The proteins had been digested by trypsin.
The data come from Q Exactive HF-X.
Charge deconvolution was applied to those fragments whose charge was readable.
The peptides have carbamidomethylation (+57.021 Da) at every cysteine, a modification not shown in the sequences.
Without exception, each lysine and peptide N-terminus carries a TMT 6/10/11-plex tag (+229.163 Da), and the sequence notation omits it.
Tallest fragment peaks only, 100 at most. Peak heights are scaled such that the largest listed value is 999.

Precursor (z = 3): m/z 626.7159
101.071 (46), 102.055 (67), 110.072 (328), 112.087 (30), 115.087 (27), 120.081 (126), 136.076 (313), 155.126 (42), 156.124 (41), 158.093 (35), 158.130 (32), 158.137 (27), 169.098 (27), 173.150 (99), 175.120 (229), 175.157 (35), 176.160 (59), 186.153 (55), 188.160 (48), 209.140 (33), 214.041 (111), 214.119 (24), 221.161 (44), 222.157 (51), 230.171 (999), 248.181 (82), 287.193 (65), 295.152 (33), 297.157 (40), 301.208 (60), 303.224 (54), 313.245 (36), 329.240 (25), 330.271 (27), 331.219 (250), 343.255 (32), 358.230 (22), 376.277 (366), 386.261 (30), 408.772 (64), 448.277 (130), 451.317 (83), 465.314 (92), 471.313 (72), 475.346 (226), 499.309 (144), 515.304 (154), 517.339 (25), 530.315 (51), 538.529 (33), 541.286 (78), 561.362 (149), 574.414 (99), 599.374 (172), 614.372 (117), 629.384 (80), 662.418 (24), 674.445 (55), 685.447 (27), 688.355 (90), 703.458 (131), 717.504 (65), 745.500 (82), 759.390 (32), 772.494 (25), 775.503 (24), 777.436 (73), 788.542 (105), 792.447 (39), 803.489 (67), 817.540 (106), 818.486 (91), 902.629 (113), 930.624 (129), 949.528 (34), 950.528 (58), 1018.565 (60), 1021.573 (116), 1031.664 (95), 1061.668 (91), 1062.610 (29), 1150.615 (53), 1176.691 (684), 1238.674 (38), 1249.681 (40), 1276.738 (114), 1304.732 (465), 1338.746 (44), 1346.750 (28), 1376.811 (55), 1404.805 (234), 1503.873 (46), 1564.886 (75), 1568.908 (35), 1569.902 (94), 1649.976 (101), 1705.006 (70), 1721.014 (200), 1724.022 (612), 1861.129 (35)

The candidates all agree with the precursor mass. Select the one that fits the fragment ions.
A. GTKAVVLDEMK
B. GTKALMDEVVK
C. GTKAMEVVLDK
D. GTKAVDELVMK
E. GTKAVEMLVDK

B
The number of matched b and y ions is 5 for A, 12 for B, 6 for C, 5 for D and 6 for E.

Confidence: almost certain, 99%
Identified fragments:
102.055 E immonium
230.171 tag ion
287.193 b1
376.277 y1
408.772 b4^2
465.314 b5^2
475.346 y2
574.414 y3
685.447 y4-H2O
703.458 y4
717.504 a3
745.500 b3
818.486 y5
949.528 y6
1062.610 y7
1276.738 a8
1304.732 b8